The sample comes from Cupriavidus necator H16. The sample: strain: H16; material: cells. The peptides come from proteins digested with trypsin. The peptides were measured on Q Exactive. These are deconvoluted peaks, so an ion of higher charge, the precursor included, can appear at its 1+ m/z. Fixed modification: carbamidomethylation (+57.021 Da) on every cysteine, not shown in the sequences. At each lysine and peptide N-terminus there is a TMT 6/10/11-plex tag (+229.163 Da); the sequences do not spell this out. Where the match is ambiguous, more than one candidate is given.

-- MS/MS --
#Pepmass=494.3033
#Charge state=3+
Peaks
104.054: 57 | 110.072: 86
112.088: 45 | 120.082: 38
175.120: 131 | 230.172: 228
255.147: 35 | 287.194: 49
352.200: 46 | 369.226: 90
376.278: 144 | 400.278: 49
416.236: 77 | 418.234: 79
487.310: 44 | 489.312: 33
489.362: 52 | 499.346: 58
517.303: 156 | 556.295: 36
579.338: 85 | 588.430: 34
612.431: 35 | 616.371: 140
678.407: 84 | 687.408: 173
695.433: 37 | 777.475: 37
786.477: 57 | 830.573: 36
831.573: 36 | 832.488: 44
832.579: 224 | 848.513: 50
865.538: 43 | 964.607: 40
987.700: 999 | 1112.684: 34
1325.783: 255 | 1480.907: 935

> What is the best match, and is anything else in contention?
#1 GMVVAVVARPPR [almost certain]

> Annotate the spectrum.
precursor+	1480.907
intact tag	230.172
b5+	687.408
b3+	517.303
b4+	616.371
y1+	175.120
y3+	369.226
y5-NH3+	579.338
y6-NH3+	678.407
b2+	418.234
b6+	786.477
immonium M	104.054
y8-NH3+	848.513
b1+	287.194
y3-NH3+	352.200
immonium R-NH3	112.088
y8+	865.538
y9+	964.607
y6+	695.433
y7-NH3+	777.475
y2-NH3+	255.147
b9+	1112.684
a3+	489.312

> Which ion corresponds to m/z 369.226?
Peak at m/z 369.226, assigned y3+: the last 3 residues (PPR), charge 1+.

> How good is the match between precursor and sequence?
With a calculated m/z of 494.3043, the error comes to -2.0 ppm.